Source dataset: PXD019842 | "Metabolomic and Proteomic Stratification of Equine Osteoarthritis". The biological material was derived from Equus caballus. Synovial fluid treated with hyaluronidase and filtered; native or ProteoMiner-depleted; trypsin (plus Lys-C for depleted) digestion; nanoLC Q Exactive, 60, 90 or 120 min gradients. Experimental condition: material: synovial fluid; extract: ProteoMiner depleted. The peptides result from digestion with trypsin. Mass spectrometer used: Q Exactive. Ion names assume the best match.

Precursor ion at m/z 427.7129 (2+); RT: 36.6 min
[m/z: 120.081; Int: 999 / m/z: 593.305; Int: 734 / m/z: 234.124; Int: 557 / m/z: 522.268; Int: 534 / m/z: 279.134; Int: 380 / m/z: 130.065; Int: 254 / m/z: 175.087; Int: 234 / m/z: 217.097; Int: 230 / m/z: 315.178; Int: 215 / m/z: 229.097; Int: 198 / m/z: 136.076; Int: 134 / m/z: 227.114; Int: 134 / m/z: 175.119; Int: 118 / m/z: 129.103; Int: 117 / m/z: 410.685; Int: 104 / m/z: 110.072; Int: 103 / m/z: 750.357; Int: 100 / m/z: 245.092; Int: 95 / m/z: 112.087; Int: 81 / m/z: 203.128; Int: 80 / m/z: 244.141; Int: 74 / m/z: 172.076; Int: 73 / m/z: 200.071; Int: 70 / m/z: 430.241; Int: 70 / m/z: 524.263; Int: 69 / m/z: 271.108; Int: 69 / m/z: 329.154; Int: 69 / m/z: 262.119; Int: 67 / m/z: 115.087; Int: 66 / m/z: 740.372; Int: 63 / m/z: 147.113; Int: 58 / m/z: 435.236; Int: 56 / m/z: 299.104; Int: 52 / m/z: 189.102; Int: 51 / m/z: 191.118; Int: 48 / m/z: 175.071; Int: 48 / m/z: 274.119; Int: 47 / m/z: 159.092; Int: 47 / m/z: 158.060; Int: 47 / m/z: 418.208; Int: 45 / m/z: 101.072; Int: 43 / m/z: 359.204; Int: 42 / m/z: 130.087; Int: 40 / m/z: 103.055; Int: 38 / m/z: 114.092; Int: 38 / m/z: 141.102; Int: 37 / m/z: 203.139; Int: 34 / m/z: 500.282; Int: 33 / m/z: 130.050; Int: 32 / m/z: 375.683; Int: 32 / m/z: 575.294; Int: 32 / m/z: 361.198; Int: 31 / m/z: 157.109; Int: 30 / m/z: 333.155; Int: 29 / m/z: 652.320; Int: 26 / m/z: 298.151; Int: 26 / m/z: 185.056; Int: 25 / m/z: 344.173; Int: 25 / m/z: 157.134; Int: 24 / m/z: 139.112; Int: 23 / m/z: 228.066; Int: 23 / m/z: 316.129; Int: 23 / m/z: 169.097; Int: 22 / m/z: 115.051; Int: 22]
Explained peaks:
ion	m/z
y2 +PY	279.134
y3 +R	435.236
y4 +S	522.268
y5 +A	593.305
y6 +F	740.372
b2 +NF	262.119
b3 +A	333.155
y3-NH3	418.208
y5-H2O	575.294
b2-NH3	245.092
b3-NH3	316.129
a2	234.124
SR internal	244.141
ASR internal	315.178
imm(R-NH3)	112.087
imm(F)	120.081
imm(Y)	136.076
Matches:
1) NFASRPY (prob. 0.98)
PTMs: none; Matched intensity: 56%; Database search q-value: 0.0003; Neutral mass: 853.411 Da; Residues the ladder does not order: P6-Y7